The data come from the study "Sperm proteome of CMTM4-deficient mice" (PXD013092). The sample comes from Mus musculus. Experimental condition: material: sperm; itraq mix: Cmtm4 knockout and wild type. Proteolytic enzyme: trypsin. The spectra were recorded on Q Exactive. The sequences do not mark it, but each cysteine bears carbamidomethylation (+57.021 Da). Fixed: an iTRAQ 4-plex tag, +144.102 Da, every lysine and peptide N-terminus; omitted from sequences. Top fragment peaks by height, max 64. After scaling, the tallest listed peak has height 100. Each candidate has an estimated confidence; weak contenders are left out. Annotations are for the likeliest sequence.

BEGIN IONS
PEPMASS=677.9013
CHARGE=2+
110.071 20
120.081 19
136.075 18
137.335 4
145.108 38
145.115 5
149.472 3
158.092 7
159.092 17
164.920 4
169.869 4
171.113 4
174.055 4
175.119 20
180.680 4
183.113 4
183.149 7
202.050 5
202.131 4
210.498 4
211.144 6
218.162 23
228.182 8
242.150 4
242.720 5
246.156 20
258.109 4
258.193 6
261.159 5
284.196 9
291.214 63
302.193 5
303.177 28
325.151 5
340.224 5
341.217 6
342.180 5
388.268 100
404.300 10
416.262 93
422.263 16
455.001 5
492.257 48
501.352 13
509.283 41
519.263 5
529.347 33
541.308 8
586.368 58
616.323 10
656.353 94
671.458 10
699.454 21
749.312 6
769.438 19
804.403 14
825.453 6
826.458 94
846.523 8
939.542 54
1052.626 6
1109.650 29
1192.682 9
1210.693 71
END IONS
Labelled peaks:
291.21,y1 +K
509.28,y2 +W[+31.9898]
656.35,y3 +F
769.44,y4 +I
826.46,y5 +G
939.54,y6 +L
1052.63,y7 +L
1109.65,y8 +G
246.16,b1 +T
303.18,b2 +G
416.26,b3 +L
529.35,b4 +L
586.37,b5 +G
699.45,b6 +I
846.52,b7 +F
492.26,y2-NH3
218.16,a1
388.27,a3
501.35,a4
671.46,a6
171.11,int. GL
261.16,int. IF
284.20,int. GLL
341.22,int. GLLG
120.08,immonium F
159.09,immonium W
145.11,intact tag
Ranked matches:
1. TGLLGIFW[+31.9898]K: fairly confident, 90%
PTMs: dioxidation on W8
Calculated monoisotopic mass: 1353.7900 Da
Backbone bonds with an ion: 8 of 8
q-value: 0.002
Protein's organism: Mus musculus
Observed mass: 1353.788 Da
Residues whose order the peaks leave open: none